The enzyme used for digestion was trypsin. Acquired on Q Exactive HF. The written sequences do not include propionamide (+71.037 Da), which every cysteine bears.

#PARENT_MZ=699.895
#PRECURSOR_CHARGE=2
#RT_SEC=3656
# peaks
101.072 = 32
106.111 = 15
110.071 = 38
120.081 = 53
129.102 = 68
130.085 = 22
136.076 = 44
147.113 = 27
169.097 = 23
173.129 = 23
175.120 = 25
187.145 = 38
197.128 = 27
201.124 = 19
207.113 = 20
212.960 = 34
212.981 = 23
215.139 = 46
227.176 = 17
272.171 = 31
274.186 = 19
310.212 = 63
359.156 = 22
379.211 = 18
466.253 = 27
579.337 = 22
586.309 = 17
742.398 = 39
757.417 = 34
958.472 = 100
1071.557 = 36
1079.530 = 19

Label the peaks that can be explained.
175.120 (y1) | 272.171 (y2) | 466.253 (y4) | 579.337 (y5) | 742.398 (y6) | 958.472 (y8) | 1071.557 (y9) | 215.139 (b2) | 197.128 (b2-H2O) | 310.212 (b3-H2O) | 187.145 (a2) | 173.129 (int. IS-CO) | 201.124 (int. IS) | 227.176 (int. LI) | 110.071 (immonium H) | 136.076 (immonium Y)

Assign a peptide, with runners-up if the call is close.
ITLISEYLGHPR (0.90)

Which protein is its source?
Low-density lipoprotein receptor-related protein 2 (LRP2, F1N6H1), residues 503 to 514.